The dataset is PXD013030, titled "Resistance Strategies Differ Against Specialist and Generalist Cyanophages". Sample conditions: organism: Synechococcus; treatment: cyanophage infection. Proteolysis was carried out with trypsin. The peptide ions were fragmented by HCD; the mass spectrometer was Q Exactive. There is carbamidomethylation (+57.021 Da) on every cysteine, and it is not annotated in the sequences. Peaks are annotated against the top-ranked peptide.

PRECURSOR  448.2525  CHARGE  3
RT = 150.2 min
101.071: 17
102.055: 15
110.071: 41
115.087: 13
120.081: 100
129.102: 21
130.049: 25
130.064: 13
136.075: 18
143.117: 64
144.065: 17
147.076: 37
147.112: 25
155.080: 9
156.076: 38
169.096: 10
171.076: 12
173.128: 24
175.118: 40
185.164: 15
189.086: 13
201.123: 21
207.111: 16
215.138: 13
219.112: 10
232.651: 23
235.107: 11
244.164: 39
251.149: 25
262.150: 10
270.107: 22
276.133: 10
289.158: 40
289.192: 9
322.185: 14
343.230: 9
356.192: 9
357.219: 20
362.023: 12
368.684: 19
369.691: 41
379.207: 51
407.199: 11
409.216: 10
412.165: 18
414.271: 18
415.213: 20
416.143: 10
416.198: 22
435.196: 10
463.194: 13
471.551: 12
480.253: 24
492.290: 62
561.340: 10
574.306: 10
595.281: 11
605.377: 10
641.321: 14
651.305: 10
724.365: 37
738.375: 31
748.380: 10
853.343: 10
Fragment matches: y1 +H = 156.08, y3 +SL = 356.19, y6 +GDI = 641.32, y7 +P = 738.38, y7++ = 369.69, y9+++ +II = 322.19, b2 +IH = 251.15, b3 +Q = 379.21, b4 +I = 492.29, b5 +I = 605.38, int. PGD = 270.11, immonium Q = 101.07, immonium H = 110.07
Suggested sequence: IHQIIPGDISLH
Confidence: very strong, 99%
Chemical formula: C61H99N17O17 | Calculated mass: 1341.7405 Da | Matched intensity: 27% | Cleavages seen: 7 of 11 | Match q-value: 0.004